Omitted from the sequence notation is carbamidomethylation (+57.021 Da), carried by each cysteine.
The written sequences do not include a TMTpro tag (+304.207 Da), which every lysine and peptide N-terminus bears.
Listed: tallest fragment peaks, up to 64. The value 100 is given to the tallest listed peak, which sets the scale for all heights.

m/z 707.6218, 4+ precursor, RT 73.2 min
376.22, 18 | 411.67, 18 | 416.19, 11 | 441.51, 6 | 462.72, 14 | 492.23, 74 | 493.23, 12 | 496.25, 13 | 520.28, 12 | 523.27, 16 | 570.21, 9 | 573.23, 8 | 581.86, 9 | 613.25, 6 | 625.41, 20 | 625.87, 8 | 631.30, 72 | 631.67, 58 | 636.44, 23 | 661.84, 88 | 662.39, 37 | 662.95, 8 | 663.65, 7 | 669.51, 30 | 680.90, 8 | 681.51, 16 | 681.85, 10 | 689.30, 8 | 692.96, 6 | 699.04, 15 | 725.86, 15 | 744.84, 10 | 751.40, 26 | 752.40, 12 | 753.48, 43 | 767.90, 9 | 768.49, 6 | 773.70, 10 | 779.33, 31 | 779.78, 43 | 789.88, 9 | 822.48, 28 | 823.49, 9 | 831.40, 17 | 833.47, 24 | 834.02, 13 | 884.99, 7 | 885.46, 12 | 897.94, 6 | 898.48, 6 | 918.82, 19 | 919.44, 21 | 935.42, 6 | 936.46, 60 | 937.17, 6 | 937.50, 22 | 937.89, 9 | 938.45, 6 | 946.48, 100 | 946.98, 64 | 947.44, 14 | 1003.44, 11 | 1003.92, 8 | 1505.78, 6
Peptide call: AFIDANPESQQPWDKPGYR
Confidence in the match: 99%
Could also be: none found
Modifications: only the fixed ones
Molecular formula: C116[13C]14H193N29[15N]4O37
Precursor error: -0.2 ppm
Intensity explained: 60%
Cleavages seen: 15 of 18
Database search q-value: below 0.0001
Protein: Enoyl-CoA hydratase [isoleucine degradation] (KY5_7098, A0A291QKS7)
Position in protein: 204-222
Organism: Streptomyces formicae
Neutral mass: 2826.458 Da
Matched peaks:
m/z 376.22: b1
m/z 411.67: b5^2
m/z 462.72: y5^2
m/z 492.23: y4
m/z 493.23: y4 M+1
m/z 520.28: y6^2
m/z 523.27: b2
m/z 581.86: b8^2
m/z 613.25: y7^2
m/z 625.41: b9^2
m/z 631.30: y13^3
m/z 636.44: b3
m/z 661.84: y8^2
m/z 669.51: y14^3
m/z 689.30: b10^2
m/z 692.96: y15^3
m/z 725.86: y9^2
m/z 751.40: b4
m/z 752.40: b4 M+1
m/z 753.48: b11^2
m/z 789.88: y10^2
m/z 822.48: b5
m/z 823.49: b5 M+1
m/z 833.47: y11^2
m/z 897.94: y12^2
m/z 919.44: b6-NH3
m/z 936.46: b6
m/z 946.48: y13^2
m/z 1003.44: y14^2
m/z 1505.78: b11

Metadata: The sample comes from Streptomyces formicae. Sample details: material: whole-cell biomass; medium: SFM agar; time: 5 days growth. Digestion was done with trypsin. MS/MS on Orbitrap Eclipse, fragmentation by CID. Fragment m/z values are accurate only to about 0.5.